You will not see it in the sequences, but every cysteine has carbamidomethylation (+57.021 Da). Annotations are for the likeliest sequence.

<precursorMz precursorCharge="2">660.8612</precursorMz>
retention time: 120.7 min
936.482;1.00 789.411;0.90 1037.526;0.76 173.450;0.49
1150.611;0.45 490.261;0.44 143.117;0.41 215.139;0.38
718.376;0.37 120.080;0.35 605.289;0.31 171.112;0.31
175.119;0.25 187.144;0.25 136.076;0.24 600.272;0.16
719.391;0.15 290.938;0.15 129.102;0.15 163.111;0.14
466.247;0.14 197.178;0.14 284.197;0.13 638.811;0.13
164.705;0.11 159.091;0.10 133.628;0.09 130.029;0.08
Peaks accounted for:
y1: 175.119
y4: 490.261
y5: 605.289
y6: 718.376
y7: 789.411
y8: 936.482
y9: 1037.526
y10: 1150.611
b2: 171.112
b3: 284.197
a2: 143.117
internal LT-28: 187.144
internal LT: 215.139
imm F: 120.080
Proposed peptides:
1. AVLTFALDSVER (confidence 99%)
Mods: none
Formula: C59H97N15O19
Theoretical neutral mass: 1319.7085 Da
Cleavages seen: 8 of 11
Protein match: Exosome complex component RRP46 (EXOSC5, Q9NQT4)
Location: 179-190
Organism: Homo sapiens
Order taken from the database: A1-V2, S9-E11

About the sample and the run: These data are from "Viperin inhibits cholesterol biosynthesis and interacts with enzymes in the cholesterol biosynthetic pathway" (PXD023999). Organism: Homo sapiens. Sample details: strain: HEK293T; material: cells; genotype: 3x-FLAG empty vector; treatment: anti-FLAG pull-down; extract: anti-FLAG immunoprecipitation. Proteolysis was carried out with trypsin. Mass spectrometer: Orbitrap Fusion. Fragmentation method: HCD.